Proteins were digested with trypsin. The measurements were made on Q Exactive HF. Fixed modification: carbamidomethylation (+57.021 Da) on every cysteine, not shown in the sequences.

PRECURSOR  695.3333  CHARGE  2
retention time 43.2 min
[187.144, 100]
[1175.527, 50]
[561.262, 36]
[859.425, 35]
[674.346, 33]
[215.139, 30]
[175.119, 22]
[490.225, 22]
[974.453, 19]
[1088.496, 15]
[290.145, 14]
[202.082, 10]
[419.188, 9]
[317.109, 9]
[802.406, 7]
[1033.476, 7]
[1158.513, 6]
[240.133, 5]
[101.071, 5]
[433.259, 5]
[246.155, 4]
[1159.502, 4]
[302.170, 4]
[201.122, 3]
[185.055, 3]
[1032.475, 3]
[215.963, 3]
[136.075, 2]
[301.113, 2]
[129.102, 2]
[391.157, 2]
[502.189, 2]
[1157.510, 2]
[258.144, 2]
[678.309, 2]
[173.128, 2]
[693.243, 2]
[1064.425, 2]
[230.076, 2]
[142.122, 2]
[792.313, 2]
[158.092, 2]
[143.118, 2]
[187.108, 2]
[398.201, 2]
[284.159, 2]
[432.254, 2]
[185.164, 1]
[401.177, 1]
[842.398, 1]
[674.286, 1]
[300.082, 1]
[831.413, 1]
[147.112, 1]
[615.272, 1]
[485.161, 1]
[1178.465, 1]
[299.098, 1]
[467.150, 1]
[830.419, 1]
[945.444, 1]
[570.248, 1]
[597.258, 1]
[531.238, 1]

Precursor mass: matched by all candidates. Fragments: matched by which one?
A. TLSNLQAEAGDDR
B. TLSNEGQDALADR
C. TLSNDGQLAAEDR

C fits best. A count of matched b and y ions gives 7 for A, 7 for B and 14 for C.

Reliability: near certain, 99%
Marked peaks: 101.071 (imm. Q), 158.092 (y1-NH3), 173.128 (internal LS-CO), 175.119 (y1), 187.144 (a2), 201.122 (internal LS), 202.082 (internal SN), 215.139 (b2), 230.076 (internal ND), 284.159 (b3-H2O), 290.145 (y2), 299.098 (internal SND-H2O), 301.113 (internal DGQ), 302.170 (b3), 317.109 (internal SND), 398.201 (b4-H2O), 401.177 (y3-H2O), 419.188 (y3), 490.225 (y4), 531.238 (b5), 561.262 (y5), 570.248 (b6-H2O), 674.346 (y6), 802.406 (y7), 842.398 (y8-NH3), 859.425 (y8), 974.453 (y9), 1088.496 (y10), 1157.510 (y11-H2O), 1175.527 (y11)